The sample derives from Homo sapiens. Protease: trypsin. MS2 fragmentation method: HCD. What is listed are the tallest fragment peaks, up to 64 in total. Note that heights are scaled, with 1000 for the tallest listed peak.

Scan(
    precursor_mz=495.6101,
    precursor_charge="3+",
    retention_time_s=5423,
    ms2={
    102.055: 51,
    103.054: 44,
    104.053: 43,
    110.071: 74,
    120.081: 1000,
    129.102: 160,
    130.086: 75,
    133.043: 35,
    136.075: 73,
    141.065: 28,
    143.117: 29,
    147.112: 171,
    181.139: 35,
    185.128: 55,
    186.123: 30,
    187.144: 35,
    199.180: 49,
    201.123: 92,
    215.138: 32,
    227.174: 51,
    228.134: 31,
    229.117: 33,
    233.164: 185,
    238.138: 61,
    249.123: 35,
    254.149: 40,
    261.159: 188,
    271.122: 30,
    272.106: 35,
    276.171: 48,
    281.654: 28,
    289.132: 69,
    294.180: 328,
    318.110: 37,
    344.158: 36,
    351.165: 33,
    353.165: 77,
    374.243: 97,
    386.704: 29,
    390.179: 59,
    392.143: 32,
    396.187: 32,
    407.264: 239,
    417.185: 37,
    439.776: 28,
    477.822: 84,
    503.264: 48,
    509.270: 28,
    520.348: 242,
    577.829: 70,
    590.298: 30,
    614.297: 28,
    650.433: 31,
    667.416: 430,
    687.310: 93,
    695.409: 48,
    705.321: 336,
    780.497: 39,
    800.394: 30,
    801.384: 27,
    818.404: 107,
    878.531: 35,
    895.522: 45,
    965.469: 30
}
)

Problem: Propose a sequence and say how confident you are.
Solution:
- C(cam)KTLSDIFLLFK - 99%

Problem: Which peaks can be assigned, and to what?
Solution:
120.08 → Imm-F
129.10 → y1-H2O
130.09 → y1-NH3
133.04 → a1
147.11 → y1
187.14 → int TL-CO
199.18 → int LL-CO
201.12 → int LS
215.14 → int TL
227.17 → int LL
229.12 → int DI
233.16 → int IF-CO
261.16 → int IF
271.12 → b2-H2O
272.11 → b2-NH3
276.17 → y2-H2O
289.13 → b2
294.18 → y2
344.16 → b6-H2O++
353.17 → b6++
374.24 → int IFL
390.18 → b3
407.26 → y3
503.26 → b4
520.35 → y4
590.30 → b5
667.42 → y5
687.31 → b6-H2O
705.32 → b6
780.50 → y6
800.39 → b7-H2O
801.38 → b7-NH3
818.40 → b7
895.52 → y7
965.47 → b8

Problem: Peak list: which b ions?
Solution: b2, b3, b4, b5, b6, b7 and b8.